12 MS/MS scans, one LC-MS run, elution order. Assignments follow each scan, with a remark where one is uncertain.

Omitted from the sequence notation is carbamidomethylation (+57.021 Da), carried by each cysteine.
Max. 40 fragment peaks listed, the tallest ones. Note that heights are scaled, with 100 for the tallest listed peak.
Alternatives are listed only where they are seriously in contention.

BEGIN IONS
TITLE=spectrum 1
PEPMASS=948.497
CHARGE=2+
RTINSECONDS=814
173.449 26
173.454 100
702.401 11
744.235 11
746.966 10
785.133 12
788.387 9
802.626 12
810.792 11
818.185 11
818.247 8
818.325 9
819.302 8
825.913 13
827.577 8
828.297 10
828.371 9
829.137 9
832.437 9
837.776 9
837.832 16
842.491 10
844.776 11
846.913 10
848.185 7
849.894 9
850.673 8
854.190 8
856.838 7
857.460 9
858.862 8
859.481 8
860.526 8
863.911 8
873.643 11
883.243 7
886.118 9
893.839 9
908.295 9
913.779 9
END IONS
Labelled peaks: none
Proposed peptide: none found
Precursor neutral mass: 1894.979 Da

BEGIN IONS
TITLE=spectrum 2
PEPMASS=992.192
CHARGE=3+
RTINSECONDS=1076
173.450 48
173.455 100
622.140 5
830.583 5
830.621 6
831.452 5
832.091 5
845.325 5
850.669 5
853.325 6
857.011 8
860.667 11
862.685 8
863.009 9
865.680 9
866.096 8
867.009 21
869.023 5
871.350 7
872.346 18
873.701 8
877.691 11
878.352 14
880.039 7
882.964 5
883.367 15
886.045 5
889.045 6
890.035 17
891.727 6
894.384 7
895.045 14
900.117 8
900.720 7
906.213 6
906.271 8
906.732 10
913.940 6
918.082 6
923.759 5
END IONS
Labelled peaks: none
Proposed peptide: no reliable match
Precursor neutral mass: 2973.554 Da

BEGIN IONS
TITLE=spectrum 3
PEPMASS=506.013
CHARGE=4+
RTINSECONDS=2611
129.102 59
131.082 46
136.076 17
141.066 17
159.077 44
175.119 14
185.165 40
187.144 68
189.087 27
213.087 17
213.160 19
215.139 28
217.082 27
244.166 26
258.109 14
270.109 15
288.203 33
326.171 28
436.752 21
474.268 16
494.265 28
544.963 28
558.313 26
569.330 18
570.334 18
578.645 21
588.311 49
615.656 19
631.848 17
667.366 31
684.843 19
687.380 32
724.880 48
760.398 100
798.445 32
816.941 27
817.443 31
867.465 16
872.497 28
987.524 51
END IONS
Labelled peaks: none
Proposed peptide: unassigned
Precursor neutral mass: 2020.023 Da

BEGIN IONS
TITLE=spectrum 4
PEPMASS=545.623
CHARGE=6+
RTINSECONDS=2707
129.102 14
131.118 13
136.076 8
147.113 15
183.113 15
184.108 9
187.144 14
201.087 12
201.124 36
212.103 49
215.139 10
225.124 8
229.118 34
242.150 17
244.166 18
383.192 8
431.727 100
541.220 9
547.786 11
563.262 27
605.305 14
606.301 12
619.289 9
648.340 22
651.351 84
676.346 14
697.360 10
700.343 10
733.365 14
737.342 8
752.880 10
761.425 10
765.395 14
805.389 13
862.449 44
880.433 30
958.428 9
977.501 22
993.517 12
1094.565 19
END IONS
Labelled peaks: none
Proposed peptide: unidentified
Precursor neutral mass: 3267.694 Da

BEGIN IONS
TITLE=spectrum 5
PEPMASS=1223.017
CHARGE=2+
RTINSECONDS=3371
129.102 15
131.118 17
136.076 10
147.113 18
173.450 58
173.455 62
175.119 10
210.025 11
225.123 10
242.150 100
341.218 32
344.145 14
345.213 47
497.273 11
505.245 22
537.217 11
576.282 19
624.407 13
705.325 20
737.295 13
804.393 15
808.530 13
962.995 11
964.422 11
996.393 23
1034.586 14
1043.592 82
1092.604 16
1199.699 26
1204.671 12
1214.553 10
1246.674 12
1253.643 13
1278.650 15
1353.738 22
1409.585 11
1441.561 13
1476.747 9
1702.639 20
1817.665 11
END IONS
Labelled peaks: none
Proposed peptide: none found
Precursor neutral mass: 2444.019 Da

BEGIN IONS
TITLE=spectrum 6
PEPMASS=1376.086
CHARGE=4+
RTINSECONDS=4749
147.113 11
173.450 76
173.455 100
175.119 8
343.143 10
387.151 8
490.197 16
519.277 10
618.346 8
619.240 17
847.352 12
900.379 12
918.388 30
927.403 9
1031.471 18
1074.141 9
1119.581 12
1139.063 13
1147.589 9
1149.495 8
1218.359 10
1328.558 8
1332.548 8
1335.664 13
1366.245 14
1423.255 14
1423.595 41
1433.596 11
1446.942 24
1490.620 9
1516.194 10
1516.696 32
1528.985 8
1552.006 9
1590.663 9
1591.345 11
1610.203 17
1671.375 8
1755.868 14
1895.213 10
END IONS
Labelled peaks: none
Proposed peptide: no peptide assigned
Precursor neutral mass: 5500.315 Da

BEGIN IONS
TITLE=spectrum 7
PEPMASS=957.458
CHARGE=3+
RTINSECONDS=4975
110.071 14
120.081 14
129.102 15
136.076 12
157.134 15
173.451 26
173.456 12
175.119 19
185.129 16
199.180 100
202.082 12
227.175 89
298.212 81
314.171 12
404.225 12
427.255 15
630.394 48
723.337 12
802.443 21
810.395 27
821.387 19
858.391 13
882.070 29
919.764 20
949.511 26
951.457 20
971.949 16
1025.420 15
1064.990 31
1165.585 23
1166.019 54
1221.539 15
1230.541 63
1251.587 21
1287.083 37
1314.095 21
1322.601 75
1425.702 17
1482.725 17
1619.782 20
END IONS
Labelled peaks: none
Proposed peptide: unknown
Precursor neutral mass: 2869.352 Da

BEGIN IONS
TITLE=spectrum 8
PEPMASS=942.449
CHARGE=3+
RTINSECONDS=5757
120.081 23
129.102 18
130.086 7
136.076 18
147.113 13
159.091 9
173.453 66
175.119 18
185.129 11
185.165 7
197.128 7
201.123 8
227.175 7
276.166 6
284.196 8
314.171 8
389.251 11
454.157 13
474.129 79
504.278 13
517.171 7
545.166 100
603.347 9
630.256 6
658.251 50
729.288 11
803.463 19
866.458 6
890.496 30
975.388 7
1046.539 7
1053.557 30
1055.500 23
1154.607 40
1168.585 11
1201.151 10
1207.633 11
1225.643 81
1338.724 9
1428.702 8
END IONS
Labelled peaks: none
Proposed peptide: no confident match
Precursor neutral mass: 2824.325 Da

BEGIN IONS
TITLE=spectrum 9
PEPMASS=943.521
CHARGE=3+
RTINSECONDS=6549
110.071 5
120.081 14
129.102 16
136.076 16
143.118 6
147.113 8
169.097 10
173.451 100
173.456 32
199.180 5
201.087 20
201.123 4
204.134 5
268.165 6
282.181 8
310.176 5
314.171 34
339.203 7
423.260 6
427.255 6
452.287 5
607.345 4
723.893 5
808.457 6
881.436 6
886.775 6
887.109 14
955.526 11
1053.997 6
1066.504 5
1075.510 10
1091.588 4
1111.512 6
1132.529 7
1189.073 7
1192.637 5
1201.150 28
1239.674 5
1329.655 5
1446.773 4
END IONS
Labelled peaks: none
Proposed peptide: unknown
Precursor neutral mass: 2827.541 Da
Seems to contain ions of: AEIIPLSRPYTLYAGNLFSAQVLYK, charge 3, m/z 943.19; its peaks: y1 147.11, b2 201.09, y2 310.18, b3 314.17, y3 423.26, b4 427.26, y7 808.46, y8 955.53, y11 1239.67

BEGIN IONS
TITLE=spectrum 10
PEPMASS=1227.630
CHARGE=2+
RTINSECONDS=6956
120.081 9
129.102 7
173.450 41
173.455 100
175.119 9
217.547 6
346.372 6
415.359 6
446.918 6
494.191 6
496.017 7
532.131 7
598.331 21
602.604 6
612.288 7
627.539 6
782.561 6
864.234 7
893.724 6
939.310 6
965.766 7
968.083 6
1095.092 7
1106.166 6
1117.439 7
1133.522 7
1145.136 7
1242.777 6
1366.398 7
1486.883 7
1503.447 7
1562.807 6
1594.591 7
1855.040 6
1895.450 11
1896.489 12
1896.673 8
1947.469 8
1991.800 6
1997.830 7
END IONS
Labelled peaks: none
Proposed peptide: unidentified
Precursor neutral mass: 2453.245 Da

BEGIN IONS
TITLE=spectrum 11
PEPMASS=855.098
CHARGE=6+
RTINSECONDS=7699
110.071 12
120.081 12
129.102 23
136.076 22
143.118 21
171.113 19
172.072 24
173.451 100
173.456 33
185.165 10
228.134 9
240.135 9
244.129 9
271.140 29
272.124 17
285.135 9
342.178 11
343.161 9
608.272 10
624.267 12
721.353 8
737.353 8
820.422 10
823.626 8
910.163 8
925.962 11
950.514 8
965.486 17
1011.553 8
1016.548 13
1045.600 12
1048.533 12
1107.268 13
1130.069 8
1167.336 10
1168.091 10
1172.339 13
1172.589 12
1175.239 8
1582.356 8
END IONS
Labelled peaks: none
Proposed peptide: no confident match
Precursor neutral mass: 5124.544 Da

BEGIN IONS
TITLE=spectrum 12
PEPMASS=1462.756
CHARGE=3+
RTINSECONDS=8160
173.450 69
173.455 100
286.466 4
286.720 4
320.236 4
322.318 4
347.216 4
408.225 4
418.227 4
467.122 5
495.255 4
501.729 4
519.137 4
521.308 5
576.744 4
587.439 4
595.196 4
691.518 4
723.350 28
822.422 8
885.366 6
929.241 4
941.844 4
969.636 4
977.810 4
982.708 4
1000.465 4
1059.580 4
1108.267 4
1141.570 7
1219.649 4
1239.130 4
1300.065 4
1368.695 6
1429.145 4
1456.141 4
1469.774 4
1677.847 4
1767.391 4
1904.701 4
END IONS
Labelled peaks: none
Proposed peptide: none found
Precursor neutral mass: 4385.246 Da

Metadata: Organisms in this study: Sulfurospirillum multivorans and Sulfurospirillum cavolei NBRC 109482. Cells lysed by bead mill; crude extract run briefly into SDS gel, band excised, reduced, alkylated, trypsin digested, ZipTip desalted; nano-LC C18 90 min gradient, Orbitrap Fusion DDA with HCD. Sample conditions: material: cells; extract: crude extract, short SDS gel cleanup. The digestion used trypsin. Fragment spectra were generated by HCD and measured on Orbitrap Fusion.